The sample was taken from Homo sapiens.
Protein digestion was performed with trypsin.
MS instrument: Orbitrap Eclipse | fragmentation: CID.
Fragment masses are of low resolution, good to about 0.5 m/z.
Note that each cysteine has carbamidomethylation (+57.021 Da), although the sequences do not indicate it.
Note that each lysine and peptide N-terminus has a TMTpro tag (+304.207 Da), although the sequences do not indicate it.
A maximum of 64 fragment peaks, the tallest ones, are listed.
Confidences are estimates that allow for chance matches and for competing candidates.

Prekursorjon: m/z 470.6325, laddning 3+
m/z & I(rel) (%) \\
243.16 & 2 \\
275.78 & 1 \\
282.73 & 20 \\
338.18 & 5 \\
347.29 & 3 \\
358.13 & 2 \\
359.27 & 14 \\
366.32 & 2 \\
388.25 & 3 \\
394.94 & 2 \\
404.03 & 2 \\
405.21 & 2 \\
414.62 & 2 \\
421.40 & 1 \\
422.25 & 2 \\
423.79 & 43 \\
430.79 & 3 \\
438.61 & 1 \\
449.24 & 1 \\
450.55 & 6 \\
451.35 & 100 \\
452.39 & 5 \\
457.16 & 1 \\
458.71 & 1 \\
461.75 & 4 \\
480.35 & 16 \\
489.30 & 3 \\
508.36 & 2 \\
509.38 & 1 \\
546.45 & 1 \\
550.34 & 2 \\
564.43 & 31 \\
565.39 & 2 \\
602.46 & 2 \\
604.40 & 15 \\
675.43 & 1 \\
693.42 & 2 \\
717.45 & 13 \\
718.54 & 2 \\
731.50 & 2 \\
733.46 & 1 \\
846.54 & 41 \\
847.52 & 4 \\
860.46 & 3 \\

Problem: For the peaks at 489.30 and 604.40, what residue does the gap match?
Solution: The difference is 115.10, which corresponds to aspartate (D), residue mass 115.03.

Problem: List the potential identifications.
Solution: AIDLEIK, probable; alternatively PTTLELK, outside chance

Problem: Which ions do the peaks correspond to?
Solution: 282.73 y2^2, 347.29 y3^2, 359.27 b4^2, 394.94 y4-H2O^2, 404.03 y4^2, 423.79 b5^2, 451.35 y1, 480.35 b6^2, 489.30 b2, 564.43 y2, 565.39 y2 isotope, 604.40 b3, 693.42 y3, 717.45 b4, 718.54 b4 isotope, 846.54 b5, 847.52 b5 isotope